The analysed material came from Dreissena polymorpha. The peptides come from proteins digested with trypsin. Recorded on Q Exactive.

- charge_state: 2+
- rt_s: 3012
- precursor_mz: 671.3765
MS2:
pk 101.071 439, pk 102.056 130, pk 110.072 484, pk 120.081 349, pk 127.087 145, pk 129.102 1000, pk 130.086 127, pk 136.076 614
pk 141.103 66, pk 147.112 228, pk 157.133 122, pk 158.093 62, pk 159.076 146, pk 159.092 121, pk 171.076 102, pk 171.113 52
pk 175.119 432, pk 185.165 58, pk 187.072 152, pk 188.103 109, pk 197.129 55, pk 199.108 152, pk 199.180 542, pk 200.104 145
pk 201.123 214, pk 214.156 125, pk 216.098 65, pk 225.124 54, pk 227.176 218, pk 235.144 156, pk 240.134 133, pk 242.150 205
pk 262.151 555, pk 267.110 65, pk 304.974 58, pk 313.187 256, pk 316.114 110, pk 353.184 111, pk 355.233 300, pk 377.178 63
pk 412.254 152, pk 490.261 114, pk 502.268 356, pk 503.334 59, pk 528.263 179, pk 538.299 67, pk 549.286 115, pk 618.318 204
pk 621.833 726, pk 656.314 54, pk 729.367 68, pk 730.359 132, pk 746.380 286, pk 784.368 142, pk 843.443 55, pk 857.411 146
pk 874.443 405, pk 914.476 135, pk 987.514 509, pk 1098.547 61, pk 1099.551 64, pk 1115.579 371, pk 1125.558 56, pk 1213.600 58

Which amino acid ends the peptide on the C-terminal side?
Arginine, symbol R.

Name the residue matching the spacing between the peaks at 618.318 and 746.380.
It works out to 128.062, which fits glutamine (Q) (residue mass 128.059).

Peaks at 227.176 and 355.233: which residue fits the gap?
The gap amounts to 128.057; the matching residue is glutamine (Q) at residue mass 128.059.

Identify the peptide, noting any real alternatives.
IIQLQQQLDSR (99%)

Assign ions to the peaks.
y1 175.119; y2 262.151; y3 377.178; y4 490.261; y5 618.318; y6 746.380; y7 874.443; y8 987.514; y9 1115.579; b2 227.176; b3 355.233; y1-NH3 158.093; y7-NH3 857.411; y9-NH3 1098.547; y9-H2O^2 549.286; a2 199.180; imm(Q) 101.071; y9-NH3+i 1099.551

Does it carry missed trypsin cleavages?
No.